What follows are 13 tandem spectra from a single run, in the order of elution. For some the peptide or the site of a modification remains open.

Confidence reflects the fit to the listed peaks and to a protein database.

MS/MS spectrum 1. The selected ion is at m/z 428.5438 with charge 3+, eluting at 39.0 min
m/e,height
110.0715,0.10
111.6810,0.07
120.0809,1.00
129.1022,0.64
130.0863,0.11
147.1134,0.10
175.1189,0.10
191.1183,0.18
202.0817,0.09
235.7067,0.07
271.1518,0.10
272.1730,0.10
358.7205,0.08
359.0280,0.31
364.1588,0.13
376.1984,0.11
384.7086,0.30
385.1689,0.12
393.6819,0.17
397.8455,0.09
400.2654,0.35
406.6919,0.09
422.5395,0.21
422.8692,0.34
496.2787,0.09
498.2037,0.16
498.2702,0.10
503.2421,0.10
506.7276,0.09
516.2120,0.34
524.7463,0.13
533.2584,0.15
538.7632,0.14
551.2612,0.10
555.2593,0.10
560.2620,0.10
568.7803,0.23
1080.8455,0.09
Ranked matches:
- FALENRDKPR plus a calcium ion in place of two protons (+37.947 Da), site not determined 90%
Fragment assignments:
120.0809  immonium F
175.1189  y1
191.1183  a2
271.1518  internal-NR
272.1730  y2
384.7086  y6-NH3 2+
385.1689  b6 2+
400.2654  y3
422.5395  parent-H2O 3+
422.8692  parent-NH3 3+
498.2702  y4-NH3
506.7276  b8 2+
524.7463  y8-NH3 2+
533.2584  y8 2+
555.2593  b9 2+
560.2620  y9-NH3 2+
568.7803  y9 2+

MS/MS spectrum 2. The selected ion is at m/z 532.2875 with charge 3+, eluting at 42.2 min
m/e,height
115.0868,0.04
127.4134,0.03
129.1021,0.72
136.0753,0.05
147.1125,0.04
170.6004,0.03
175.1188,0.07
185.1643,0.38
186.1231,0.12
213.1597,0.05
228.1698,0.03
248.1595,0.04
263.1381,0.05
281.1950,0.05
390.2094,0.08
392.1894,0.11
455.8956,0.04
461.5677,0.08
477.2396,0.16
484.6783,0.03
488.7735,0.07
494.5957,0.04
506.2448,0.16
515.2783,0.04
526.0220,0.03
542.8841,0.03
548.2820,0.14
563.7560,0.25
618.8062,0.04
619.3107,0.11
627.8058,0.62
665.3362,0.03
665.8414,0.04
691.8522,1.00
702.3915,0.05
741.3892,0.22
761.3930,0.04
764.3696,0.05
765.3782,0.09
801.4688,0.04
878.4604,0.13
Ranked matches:
- IVKKDVEAAAASGSAR, carrying a sodium ion in place of a proton (+21.982 Da) at an undetermined site 90%
Fragment assignments:
175.1188  y1
185.1643  a2
213.1597  b2
228.1698  internal-VK
390.2094  y4
461.5677  y14 3+
477.2396  y5
488.7735  b9 2+
494.5957  y15 3+
506.2448  y11 2+
548.2820  y6
563.7560  y12 2+
618.8062  y13-H2O 2+
619.3107  y7
627.8058  y13 2+
691.8522  y14 2+
741.3892  y15 2+
761.3930  y9

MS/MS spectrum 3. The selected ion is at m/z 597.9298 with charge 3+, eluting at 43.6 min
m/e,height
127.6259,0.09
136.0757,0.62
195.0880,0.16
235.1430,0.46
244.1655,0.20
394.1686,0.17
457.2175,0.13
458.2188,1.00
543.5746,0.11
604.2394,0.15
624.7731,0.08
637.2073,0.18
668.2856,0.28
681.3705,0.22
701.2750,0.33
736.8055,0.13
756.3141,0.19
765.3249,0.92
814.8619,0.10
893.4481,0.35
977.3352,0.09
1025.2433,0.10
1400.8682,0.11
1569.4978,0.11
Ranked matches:
- YVGHSMSDPDSQYRK with a sodium ion in place of a proton (+21.982 Da); the site is not settled 90%
Fragment assignments:
136.0757  immonium Y
195.0880  internal-GH
235.1430  a2
457.2175  b4
458.2188  y7 2+
543.5746  y14 3+
624.7731  y10 2+
668.2856  y11 2+
681.3705  y5
736.8055  y12 2+
756.3141  y13-H2O 2+
765.3249  y13 2+
814.8619  y14 2+

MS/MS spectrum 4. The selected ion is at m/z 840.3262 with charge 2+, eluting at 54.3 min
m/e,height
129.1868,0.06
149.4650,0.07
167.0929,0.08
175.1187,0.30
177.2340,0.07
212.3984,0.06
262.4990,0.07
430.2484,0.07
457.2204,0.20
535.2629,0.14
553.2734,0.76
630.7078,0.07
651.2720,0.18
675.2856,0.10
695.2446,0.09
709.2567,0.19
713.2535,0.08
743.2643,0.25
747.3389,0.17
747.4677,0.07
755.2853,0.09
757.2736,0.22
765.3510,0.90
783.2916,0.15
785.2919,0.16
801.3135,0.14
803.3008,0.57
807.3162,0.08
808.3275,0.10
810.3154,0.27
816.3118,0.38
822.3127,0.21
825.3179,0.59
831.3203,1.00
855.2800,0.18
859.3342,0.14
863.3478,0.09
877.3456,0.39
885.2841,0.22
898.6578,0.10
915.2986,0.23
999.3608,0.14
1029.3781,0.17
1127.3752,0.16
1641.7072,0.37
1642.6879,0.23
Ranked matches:
- YVGHSMSDPDSQYR plus a calcium ion in place of two protons (+37.947 Da), site not determined 40%
Fragment assignments:
175.1187  y1
457.2204  b4
535.2629  y4-H2O
553.2734  y4
675.2856  b6
709.2567  y12 2+
785.2919  y6-H2O
803.3008  y6
831.3203  parent-H2O 2+
859.3342  b8-H2O
877.3456  b8
1127.3752  b10

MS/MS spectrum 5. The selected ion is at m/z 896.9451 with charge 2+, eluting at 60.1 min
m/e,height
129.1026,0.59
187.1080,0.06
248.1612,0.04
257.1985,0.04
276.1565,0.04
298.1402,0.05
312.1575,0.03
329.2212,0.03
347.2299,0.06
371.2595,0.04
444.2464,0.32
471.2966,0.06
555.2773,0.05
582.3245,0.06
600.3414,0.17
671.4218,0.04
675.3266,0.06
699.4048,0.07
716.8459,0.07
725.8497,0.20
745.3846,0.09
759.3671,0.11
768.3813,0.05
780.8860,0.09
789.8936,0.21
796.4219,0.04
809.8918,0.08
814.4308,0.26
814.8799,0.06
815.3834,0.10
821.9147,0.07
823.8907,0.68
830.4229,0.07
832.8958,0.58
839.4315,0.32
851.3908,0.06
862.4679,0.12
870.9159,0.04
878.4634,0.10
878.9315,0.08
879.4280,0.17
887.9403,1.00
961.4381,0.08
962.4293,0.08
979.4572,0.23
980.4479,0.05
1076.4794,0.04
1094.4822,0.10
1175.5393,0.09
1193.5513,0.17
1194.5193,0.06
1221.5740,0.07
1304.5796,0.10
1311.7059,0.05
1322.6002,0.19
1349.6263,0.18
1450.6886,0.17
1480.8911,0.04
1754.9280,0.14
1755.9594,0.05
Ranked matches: unknown

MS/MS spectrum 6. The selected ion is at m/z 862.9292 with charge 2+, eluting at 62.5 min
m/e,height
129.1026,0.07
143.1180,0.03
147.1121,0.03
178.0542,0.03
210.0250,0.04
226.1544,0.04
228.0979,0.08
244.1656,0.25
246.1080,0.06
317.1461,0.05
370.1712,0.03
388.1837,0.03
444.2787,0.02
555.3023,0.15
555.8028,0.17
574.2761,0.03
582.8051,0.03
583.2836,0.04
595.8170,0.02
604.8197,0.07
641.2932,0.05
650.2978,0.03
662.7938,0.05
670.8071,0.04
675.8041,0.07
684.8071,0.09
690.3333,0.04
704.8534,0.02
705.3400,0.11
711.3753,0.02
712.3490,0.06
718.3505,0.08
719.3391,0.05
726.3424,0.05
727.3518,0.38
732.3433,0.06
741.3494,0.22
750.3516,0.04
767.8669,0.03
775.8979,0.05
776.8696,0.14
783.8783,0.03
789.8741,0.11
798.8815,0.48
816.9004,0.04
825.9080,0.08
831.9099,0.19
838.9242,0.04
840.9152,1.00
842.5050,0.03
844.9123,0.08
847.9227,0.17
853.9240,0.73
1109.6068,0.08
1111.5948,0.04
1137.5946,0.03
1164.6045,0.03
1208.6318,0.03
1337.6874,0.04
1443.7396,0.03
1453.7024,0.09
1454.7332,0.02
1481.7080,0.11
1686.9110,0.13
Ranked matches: unidentified

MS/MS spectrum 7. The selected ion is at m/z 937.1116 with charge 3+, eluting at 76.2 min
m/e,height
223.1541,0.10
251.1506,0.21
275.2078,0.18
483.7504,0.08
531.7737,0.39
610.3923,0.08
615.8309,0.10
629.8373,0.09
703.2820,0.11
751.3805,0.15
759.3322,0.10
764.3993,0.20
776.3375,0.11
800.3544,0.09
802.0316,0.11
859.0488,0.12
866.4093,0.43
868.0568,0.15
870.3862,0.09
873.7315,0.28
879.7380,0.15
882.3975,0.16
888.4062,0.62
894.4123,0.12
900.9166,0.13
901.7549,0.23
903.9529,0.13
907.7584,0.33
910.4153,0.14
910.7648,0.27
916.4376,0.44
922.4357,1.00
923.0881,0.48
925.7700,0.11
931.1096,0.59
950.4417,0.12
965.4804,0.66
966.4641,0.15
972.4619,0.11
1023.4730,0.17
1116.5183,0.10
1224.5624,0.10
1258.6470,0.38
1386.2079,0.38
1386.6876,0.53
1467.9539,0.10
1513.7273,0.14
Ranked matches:
- LHTAGRDDVPPVPTTATYDTEQMKK + a potassium ion in place of a proton (+37.956 Da) (site open) 40%
Fragment assignments:
223.1541  a2
251.1506  b2
275.2078  y2
531.7737  b10 2+
629.8373  b12 2+
751.3805  b7
764.3993  y6
776.3375  y13 2+
866.4093  b8
931.1096  parent-H2O 3+
965.4804  b9
972.4619  y17 2+
1023.4730  b19 2+
1258.6470  b12

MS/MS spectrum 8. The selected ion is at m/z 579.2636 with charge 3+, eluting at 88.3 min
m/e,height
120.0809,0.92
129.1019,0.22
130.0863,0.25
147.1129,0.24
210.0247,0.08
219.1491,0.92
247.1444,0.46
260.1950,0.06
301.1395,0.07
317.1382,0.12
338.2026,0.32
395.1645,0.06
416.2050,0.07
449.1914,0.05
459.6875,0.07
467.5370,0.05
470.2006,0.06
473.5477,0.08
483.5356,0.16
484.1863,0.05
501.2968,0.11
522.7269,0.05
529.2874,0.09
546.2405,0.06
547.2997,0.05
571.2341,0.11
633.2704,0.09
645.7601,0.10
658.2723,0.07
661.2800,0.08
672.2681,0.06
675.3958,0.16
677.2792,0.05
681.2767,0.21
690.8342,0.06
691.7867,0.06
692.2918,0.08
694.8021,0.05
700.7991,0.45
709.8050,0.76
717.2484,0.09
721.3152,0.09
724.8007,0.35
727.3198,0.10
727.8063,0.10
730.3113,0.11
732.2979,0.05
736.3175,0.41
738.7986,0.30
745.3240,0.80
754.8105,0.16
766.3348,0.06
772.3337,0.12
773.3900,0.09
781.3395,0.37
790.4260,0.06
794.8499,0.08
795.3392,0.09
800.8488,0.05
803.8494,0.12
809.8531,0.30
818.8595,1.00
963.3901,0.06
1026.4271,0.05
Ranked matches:
- VFAPYNSEDARGMIK + a calcium ion in place of two protons (+37.947 Da) (site open) 90%
Fragment assignments:
120.0809  immonium F
129.1019  y1-H2O
130.0863  y1-NH3
147.1129  y1
219.1491  a2
247.1444  b2
260.1950  y2
338.2026  y6 2+
416.2050  internal-ARGM
470.2006  y8-H2O 2+
522.7269  y9 2+
546.2405  y14 3+
571.2341  y10-NH3 2+
661.2800  y11 2+
675.3958  y6
700.7991  y12-H2O 2+
709.8050  y12 2+
736.3175  y13-H2O 2+
738.7986  b13 2+
745.3240  y13 2+
790.4260  y7
795.3392  b14 2+
809.8531  y14-H2O 2+
818.8595  y14 2+
1026.4271  y9-H2O

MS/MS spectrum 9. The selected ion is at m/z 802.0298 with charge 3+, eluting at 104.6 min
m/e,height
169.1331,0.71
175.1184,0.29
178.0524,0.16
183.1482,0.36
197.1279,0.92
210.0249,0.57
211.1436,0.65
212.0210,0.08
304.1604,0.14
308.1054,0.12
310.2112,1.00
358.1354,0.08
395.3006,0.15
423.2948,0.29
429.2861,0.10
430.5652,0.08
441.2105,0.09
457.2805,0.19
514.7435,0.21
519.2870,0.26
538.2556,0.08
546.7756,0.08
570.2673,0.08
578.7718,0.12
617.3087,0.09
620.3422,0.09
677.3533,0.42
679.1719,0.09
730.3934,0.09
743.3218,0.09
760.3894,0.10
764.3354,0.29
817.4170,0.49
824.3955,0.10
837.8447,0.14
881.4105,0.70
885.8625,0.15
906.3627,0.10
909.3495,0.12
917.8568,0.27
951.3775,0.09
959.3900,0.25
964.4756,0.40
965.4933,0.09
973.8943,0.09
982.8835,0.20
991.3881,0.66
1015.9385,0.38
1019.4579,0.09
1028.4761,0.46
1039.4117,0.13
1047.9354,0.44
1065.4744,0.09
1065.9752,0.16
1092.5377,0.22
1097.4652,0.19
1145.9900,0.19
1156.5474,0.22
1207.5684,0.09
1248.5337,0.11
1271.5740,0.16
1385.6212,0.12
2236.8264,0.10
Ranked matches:
- IPVIFC(+57.02)C(+57.02)ENN(+0.98)QFGM(+15.99)GTSKER 95%
- IPVIFC(+57.02)C(+57.02)EN(+0.98)NQFGM(+15.99)GTSKER 5%
The site of the modification is ambiguous.
Fragment assignments, assuming the first:
169.1331  internal-PV-CO
175.1184  y1
183.1482  a2
197.1279  internal-PV
211.1436  b2
304.1604  y2
308.1054  internal-FC(+57.02)
310.2112  b3
358.1354  internal-NN(+0.98)Q
395.3006  a4
423.2948  b4
441.2105  y8 2+
457.2805  internal-PVIF
514.7435  y9 2+
519.2870  y4
546.7756  y10-CH4SO 2+
578.7718  y10 2+
617.3087  internal-PVIFC(+57.02)
620.3422  y5
677.3533  y6
730.3934  b6
760.3894  y7-CH4SO
764.3354  y19 3+
817.4170  y8-CH4SO
824.3955  y7
837.8447  y14 2+
881.4105  y8
885.8625  y15-CH4SO 2+
909.3495  y15-NH3 2+
917.8568  y15 2+
959.3900  y16-CH4SO 2+
964.4756  y9-CH4SO
982.8835  y16-NH3 2+
991.3881  y16 2+
1015.9385  y17-CH4SO 2+
1019.4579  b8
1028.4761  y9
1039.4117  y17-NH3 2+
1047.9354  y17 2+
1065.4744  y18-CH4SO 2+
1065.9752  y18-CH4SO 2+ 13C
1092.5377  y10-CH4SO
1097.4652  y18 2+
1145.9900  y19 2+
1156.5474  y10
1207.5684  y11-CH4SO
1248.5337  b10
1271.5740  y11
1385.6212  y12

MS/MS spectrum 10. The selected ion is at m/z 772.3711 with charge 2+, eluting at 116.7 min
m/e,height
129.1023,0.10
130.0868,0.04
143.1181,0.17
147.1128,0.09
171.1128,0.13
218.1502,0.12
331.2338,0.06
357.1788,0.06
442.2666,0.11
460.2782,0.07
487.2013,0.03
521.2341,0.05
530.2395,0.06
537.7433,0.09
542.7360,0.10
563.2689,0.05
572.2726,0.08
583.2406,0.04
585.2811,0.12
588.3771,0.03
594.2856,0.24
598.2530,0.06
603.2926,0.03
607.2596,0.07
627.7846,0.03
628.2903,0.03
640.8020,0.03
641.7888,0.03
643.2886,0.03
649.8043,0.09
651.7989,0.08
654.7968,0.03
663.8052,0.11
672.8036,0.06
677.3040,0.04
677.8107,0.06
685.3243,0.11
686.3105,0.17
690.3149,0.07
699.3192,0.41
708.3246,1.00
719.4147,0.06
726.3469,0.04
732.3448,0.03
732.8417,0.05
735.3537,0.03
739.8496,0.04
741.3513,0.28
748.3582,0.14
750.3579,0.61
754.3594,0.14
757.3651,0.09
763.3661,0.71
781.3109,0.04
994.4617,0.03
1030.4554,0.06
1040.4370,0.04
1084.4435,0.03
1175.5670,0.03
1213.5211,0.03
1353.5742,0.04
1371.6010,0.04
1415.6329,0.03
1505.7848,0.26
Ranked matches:
- GLADISTEMKELAK, carrying a calcium ion in place of two protons (+37.947 Da) at an undetermined site 90%
Fragment assignments:
129.1023  y1-H2O
130.0868  y1-NH3
143.1181  a2
147.1128  y1
171.1128  b2
218.1502  y2
331.2338  y3
357.1788  b4
442.2666  y4-H2O
460.2782  y4
537.7433  y9 2+
542.7360  b10 2+
585.2811  y10-H2O 2+
588.3771  y5
594.2856  y10 2+
598.2530  b11-H2O 2+
607.2596  b11 2+
643.2886  y11-NH3 2+
651.7989  y11 2+
654.7968  b12-H2O 2+
663.8052  b12 2+
690.3149  b13-H2O 2+
699.3192  b13 2+
719.4147  y6
735.3537  y13-NH3 2+
763.3661  parent-H2O 2+
1213.5211  b11

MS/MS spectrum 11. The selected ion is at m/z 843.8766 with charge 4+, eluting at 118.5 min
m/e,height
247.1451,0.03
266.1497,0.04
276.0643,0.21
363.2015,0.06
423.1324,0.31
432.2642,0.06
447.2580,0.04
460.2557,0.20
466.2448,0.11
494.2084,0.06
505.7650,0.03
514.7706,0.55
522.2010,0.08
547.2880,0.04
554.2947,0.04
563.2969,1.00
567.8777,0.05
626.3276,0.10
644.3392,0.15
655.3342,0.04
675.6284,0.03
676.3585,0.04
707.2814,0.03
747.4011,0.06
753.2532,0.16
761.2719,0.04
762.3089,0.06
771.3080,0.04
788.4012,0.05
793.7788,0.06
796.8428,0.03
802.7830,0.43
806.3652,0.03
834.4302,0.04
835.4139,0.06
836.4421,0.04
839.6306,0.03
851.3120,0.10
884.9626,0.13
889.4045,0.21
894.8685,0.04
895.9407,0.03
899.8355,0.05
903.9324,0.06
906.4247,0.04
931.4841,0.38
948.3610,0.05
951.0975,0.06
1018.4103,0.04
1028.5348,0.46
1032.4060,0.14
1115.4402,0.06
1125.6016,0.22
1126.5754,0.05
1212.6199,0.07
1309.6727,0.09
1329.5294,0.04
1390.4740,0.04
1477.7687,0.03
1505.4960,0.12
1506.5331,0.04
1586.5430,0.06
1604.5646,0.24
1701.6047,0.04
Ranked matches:
- C(+57.02)DFVGQPGFNDDDVPPPPAPSPPPSAASAAASAK with a calcium ion in place of two protons (+37.947 Da); the site is not settled 90%
Fragment assignments:
247.1451  internal-FV
266.1497  internal-PPA
276.0643  b2
363.2015  internal-PPPA
423.1324  b3
447.2580  y5
460.2557  internal-PPPPA
466.2448  y11 2+
494.2084  a4
505.7650  y12-H2O 2+
514.7706  y12 2+
522.2010  b4
547.2880  internal-PPPAPS
554.2947  y13-H2O 2+
563.2969  y13 2+
655.3342  y15 2+
676.3585  y8
707.2814  b6
747.4011  y9
834.4302  y10
836.4421  y19 2+
884.9626  y20 2+
931.4841  y11
1028.5348  y12
1212.6199  y14
1309.6727  y15
1390.4740  b12
1477.7687  y17
1505.4960  b13
1586.5430  b14-H2O
1604.5646  b14
1701.6047  b15

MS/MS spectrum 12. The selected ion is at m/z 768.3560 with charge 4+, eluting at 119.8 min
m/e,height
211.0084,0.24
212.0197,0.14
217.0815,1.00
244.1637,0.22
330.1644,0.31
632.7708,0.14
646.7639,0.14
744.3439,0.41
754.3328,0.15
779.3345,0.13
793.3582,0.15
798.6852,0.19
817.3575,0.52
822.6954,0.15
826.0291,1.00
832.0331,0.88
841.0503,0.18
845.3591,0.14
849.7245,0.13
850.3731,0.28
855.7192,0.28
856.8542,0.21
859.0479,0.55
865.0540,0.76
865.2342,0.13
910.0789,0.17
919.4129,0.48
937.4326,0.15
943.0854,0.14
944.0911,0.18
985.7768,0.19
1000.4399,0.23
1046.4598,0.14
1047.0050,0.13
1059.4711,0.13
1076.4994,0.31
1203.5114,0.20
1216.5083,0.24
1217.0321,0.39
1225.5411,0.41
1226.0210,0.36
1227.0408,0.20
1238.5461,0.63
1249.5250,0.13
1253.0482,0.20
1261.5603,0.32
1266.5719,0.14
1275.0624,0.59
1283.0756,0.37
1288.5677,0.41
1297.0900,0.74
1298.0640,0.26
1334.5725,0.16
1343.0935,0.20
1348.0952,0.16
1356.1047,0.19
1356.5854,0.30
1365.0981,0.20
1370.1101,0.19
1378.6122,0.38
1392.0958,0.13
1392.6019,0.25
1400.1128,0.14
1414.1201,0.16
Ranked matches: none found

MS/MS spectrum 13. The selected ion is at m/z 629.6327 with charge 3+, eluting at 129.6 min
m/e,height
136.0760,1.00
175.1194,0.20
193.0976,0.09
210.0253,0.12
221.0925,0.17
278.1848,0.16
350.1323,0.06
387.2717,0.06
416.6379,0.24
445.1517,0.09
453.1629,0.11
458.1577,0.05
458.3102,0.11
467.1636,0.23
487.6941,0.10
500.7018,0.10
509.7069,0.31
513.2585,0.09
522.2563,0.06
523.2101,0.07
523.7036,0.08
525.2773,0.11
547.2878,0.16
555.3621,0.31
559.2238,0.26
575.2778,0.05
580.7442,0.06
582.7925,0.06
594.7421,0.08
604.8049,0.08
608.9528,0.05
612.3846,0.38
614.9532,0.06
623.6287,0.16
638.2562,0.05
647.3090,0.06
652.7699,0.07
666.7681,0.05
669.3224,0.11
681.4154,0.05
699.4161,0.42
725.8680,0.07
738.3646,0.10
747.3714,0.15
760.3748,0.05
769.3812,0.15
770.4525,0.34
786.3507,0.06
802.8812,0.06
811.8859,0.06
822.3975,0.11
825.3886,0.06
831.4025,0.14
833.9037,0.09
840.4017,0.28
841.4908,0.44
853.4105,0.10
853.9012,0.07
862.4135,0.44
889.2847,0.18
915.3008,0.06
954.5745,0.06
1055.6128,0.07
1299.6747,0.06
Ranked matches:
- YGESLEDTIAASGPAVLR and a calcium ion in place of two protons (+37.947 Da), position not fixed by the fragments 90%
Fragment assignments:
136.0760  immonium Y
175.1194  y1
193.0976  a2
221.0925  b2
278.1848  y5 2+
350.1323  b3
387.2717  y3
458.3102  y4
513.2585  y15 3+
555.3621  y5
575.2778  y17 3+
604.8049  y12 2+
612.3846  y6
623.6287  parent-H2O 3+
669.3224  y13 2+
699.4161  y7
725.8680  y14 2+
760.3748  y15-H2O 2+
769.3812  y15 2+
770.4525  y8
825.3886  y16-NH3 2+
833.9037  y16 2+
841.4908  y9
853.4105  y17-H2O 2+
853.9012  y17-NH3 2+
862.4135  y17 2+
915.3008  b8-H2O
954.5745  y10
1055.6128  y11

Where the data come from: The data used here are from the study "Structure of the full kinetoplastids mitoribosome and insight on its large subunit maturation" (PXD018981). The study's record names Leishmania tarentolae and Trypanosoma cruzi cruzi. Proteins were cut into peptides with trypsin. Run on Q Exactive.